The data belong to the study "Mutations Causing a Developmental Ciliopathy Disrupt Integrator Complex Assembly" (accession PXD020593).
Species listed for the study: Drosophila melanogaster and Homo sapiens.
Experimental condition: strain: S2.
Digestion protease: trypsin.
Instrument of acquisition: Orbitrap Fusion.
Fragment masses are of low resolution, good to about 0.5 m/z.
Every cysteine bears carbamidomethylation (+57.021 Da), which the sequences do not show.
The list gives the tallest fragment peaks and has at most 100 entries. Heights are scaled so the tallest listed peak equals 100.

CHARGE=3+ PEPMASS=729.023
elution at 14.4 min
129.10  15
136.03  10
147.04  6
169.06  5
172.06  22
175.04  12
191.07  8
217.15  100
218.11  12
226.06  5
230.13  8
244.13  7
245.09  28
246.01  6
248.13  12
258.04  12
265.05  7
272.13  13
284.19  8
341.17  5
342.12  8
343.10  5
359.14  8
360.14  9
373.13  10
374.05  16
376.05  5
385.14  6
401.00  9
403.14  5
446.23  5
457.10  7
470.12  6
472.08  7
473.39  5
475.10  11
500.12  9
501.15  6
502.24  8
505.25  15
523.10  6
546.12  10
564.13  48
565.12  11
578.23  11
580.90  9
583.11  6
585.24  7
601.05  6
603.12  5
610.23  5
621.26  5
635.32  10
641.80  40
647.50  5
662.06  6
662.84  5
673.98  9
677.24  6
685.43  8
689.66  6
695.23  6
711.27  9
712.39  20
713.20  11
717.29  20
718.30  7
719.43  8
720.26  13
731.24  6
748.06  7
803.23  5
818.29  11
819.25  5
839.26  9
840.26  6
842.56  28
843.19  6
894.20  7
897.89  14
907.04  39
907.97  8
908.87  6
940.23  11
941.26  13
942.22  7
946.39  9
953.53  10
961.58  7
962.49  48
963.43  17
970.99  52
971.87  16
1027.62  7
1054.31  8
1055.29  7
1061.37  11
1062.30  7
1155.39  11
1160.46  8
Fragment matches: y1 +K at 147.04, y2 +T at 248.13, y4 +KE at 505.25, y6 +PD at 717.29, y7 +T at 818.29, y8 +K at 946.39, y9 +D at 1061.37, y10 +V at 1160.46, y10++ at 580.90, y14++ at 842.56, y15++ +E at 907.04, y16++ +Q at 970.99, y17++ +I at 1027.62, y17+++ at 685.43, b2 +MI at 245.09, b3 +Q at 373.13, b4 +E at 502.24, y1-H2O at 129.10, y2-H2O at 230.13, y3-NH3 at 360.14, y16-H2O+++ at 641.80, a2 at 217.15, immonium Y at 136.03, y6 13C at 718.30, y7 13C at 819.25, y9 13C at 1062.30
Peptide: MIQECVTYVDKTPDKETK
P(correct): 99%
Competing matches: -
PTMs: only the fixed ones
Elemental formula: C93H153N23O33S2
Calculated mass: 2184.0443 Da
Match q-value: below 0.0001
Protein: GH11341p (Rpn5, Q9V3Z4)
Neutral mass: 2184.047 Da
Order taken from the database: C5-Y8, P13-D14, K15-E16